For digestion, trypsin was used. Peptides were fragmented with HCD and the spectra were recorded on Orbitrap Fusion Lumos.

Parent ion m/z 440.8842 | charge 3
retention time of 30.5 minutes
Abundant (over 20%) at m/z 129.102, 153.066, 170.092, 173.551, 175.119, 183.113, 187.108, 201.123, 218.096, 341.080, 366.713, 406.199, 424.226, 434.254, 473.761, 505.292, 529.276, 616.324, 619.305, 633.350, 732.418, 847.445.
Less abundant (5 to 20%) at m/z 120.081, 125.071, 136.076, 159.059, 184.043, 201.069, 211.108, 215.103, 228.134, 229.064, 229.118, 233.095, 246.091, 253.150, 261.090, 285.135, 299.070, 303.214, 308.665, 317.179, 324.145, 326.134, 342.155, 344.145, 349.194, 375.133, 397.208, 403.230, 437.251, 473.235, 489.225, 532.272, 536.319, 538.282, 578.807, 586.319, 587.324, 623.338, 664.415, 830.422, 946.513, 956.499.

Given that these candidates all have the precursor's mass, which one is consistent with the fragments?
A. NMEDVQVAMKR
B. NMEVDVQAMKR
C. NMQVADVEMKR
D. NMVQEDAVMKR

Answer: B

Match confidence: confident
Fragment annotation: 633.35 = y_5 | 505.29 = y_4 | 847.45 = y_7 | 473.76 = y_8++ | 175.12 = y_1 | 201.12 = internal EV-CO | 218.10 = a_2 | 732.42 = y_6 | 424.23 = y_7++ | 434.25 = y_3 | 529.28 = y_9-H2O++ | 366.71 = y_6++ | 616.32 = y_5-NH3 | 187.11 = internal VD-CO | 326.13 = internal EVD-H2O | 215.10 = internal VD | 229.06 = b_2-NH3 | 246.09 = b_2 | 303.21 = y_2 | 538.28 = y_9++ | 308.67 = y_5-NH3++ | 261.09 = internal ME | 211.11 = internal EV-H2O | 946.51 = y_8 | 317.18 = y_5++ | 830.42 = y_7-NH3 | 344.15 = internal EVD | 233.10 = internal ME-CO | 375.13 = b_3 | 228.13 = internal VQ | 253.15 = y_4++ | 229.12 = internal EV
Probable co-eluting peptide: GASKEILSEVER (3+, m/z 439.91): 403.23 = y_3 | 473.24 = b_5 | 532.27 = y_4 | 586.32 = b_6 | 619.31 = y_5